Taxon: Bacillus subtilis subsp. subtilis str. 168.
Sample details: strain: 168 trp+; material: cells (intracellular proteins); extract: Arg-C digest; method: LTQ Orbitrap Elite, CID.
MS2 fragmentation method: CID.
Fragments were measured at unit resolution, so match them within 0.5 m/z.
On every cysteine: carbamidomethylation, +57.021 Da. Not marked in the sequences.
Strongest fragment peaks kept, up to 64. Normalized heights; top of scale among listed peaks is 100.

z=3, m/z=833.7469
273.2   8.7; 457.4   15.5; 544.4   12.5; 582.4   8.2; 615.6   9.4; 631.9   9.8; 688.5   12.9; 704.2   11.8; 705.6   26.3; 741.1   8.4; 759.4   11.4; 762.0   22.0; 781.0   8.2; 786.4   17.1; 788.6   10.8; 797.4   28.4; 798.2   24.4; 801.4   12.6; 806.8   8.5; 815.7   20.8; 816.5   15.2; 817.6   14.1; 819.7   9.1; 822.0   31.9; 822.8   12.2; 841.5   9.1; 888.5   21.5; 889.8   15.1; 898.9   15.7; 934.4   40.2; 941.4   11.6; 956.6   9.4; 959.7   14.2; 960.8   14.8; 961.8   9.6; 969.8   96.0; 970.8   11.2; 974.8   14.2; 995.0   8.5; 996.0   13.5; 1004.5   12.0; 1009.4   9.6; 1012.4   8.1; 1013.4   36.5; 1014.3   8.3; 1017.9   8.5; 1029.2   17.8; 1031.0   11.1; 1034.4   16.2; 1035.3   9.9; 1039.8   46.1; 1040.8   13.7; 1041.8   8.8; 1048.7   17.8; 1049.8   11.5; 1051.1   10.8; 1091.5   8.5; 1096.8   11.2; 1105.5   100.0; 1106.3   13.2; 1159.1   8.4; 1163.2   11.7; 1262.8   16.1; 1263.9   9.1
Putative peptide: YATAEEVANTIVFLASDAASAINGT
Est. probability: 0.60
Also possible: something else - 0.40
Explained peaks:
631.9 b12²⁺
705.6 b13²⁺
762.0 b14²⁺
788.6 b15-H2O²⁺
797.4 b15²⁺
801.4 y9-H2O
934.4 b18²⁺
969.8 b19²⁺
1013.4 b20²⁺
1039.8 b21-H2O²⁺
1048.7 b21²⁺
1105.5 b22²⁺